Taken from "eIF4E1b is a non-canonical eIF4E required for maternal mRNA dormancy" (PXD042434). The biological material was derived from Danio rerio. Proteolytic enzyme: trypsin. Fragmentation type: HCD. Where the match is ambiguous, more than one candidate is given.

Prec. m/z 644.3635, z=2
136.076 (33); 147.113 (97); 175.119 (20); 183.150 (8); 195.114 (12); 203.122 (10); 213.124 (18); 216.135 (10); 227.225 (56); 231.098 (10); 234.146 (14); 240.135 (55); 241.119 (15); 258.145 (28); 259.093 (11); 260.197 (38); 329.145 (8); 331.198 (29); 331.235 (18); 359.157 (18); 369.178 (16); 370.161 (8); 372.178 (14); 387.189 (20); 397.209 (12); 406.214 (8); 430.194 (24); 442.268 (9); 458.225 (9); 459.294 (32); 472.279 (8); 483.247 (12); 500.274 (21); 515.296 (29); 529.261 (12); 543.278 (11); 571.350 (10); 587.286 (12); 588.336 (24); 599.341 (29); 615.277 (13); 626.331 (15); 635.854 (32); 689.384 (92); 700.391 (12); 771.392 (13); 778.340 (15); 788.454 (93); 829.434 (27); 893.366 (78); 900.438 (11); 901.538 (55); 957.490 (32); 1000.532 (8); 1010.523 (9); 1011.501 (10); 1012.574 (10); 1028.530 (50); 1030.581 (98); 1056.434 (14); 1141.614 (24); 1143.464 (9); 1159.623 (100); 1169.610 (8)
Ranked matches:
#1 KEELVTEQAIK (confidence 0.95)
Modified residues: none
Elemental formula: C56H98N14O20
Calculated monoisotopic mass: 1286.7082 Da
Error: +3.3 ppm
Precursor neutral mass: 1286.712 Da
Order taken from the database: none
Peak assignments: 147.113 -> y1 | 260.197 -> y2 | 331.235 -> y3 | 459.294 -> y4 | 588.336 -> y5 | 689.384 -> y6 | 788.454 -> y7 | 901.538 -> y8 | 1030.581 -> y9 | 1159.623 -> y10 | 258.145 -> b2 | 387.189 -> b3 | 500.274 -> b4 | 599.341 -> b5 | 700.391 -> b6 | 829.434 -> b7 | 957.490 -> b8 | 1028.530 -> b9 | 1141.614 -> b10 | 442.268 -> y4-NH3 | 1012.574 -> y9-H2O | 240.135 -> b2-H2O | 241.119 -> b2-NH3 | 369.178 -> b3-H2O | 370.161 -> b3-NH3 | 483.247 -> b4-NH3 | 406.214 -> b7-H2O++ | 1010.523 -> b9-H2O | 1011.501 -> b9-NH3 | 472.279 -> a4 | 571.350 -> a5 | 1000.532 -> a9 | 635.854 -> precursor-NH3++ | 231.098 -> TE internal | 259.093 -> EE internal | 329.145 -> EQA internal | 359.157 -> TEQ internal | 372.178 -> EEL internal | 430.194 -> TEQA internal | 458.225 -> VTEQ internal